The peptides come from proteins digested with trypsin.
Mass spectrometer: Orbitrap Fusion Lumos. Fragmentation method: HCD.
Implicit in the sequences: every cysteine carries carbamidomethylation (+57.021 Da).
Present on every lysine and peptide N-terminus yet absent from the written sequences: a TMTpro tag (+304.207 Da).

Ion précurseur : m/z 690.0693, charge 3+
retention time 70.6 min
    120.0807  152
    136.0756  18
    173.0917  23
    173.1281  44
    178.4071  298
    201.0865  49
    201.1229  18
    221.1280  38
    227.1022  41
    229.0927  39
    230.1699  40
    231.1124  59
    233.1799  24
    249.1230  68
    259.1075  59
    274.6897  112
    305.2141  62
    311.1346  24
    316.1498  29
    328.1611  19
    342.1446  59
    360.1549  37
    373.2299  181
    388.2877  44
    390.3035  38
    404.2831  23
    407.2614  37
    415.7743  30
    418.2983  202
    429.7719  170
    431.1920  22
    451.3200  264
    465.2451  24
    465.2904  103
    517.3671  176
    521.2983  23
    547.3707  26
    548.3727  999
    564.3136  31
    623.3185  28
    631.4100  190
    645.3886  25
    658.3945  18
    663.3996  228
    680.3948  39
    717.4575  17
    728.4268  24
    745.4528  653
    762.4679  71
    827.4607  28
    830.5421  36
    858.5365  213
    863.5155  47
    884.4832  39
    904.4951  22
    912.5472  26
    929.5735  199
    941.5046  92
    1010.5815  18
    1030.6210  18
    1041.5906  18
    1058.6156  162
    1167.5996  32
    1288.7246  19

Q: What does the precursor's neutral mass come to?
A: Multiplying (m/z − 1.00728) by 3 gives a neutral mass of 2067.186 Da.

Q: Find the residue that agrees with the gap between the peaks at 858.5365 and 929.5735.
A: Gap: 71.0370 | Match: alanine (A) | Residue mass: 71.0371

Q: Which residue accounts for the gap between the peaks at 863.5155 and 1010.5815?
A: It works out to 147.0660, which fits phenylalanine (F) (residue mass 147.0684).

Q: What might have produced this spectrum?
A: IVNNLAEFTVDPK, probability 0.99

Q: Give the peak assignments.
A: 451.3200 y1; 548.3727 y2; 274.6897 y2++; 663.3996 y3; 762.4679 y4; 863.5155 y5; 1010.5815 y6; 418.2983 b1; 517.3671 b2; 631.4100 b3; 745.4528 b4; 858.5365 b5; 929.5735 b6; 1058.6156 b7; 645.3886 y3-H2O; 728.4268 b4-NH3; 912.5472 b6-NH3; 1041.5906 b7-NH3; 1288.7246 b9-H2O; 390.3035 a1; 717.4575 a4; 830.5421 a5; 1030.6210 a7; 173.0917 AE-CO internal; 173.1281 TV-CO internal; 201.0865 AE internal; 201.1229 TV internal; 221.1280 FT-CO internal; 229.0927 NN internal; 231.1124 FT-H2O internal; 249.1230 FT internal; 316.1498 TVD internal; 328.1611 VNN internal; 120.0807 Imm-F; 305.2141 intact tag

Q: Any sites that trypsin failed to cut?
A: It has none.

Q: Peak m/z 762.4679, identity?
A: You are looking at y4 at m/z 762.4679, which corresponds to the last 4 residues (VDPK), charge 1+.

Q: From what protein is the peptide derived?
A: Filamin-B (FLNB, O75369), residues 661 to 673.

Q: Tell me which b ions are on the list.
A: b1, b2, b3, b4, b5, b6 and b7.